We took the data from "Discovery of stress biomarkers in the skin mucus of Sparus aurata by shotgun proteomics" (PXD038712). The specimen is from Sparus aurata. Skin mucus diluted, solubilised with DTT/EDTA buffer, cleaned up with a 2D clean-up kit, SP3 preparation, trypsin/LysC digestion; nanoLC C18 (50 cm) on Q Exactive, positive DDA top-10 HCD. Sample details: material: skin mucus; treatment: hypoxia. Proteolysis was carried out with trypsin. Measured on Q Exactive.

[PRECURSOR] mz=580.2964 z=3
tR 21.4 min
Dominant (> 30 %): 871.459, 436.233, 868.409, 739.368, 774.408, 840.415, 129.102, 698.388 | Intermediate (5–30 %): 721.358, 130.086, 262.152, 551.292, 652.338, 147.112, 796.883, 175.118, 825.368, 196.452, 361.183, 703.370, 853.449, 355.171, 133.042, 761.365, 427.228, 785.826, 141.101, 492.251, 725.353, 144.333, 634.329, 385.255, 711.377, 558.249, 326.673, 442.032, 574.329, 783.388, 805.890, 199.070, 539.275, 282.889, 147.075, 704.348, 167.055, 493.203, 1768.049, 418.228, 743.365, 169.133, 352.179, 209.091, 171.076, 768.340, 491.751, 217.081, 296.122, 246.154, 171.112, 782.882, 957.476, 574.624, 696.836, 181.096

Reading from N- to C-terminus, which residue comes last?
That is lysine (K).

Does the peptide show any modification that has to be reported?
Yes, this peptide carries cyclisation to pyroglutamate on the N-terminus.

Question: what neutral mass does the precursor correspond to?
The neutral mass is 1737.867 Da, from (m/z − 1.00728) × 3.

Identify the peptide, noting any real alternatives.
[Gln->pyro-Glu]-QSRPVTSEPAERPSSK
Conf.: firm

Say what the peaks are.
y1 at 147.112, y4 at 418.228, y5 at 574.329, y6 at 703.370, y7 at 774.408, y8 at 871.459, y8++ at 436.233, b2 at 199.070, b3 at 355.171, b5 at 551.292, b6 at 652.338, b6++ at 326.673, b7 at 739.368, b8 at 868.409, b15++ at 796.883, y1-H2O at 129.102, y1-NH3 at 130.086, y8-H2O at 853.449, y8-H2O++ at 427.228, y9-H2O++ at 491.751, b6-H2O at 634.329, b7-H2O at 721.358, b7-H2O++ at 361.183, a2 at 171.076, a7 at 711.377, a8 at 840.415, SE internal at 217.081

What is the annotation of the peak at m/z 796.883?
The ion b15++ gives the peak at m/z 796.883; it corresponds to the first 15 residues (QSRPVTSEPAERPSS), charge 2+.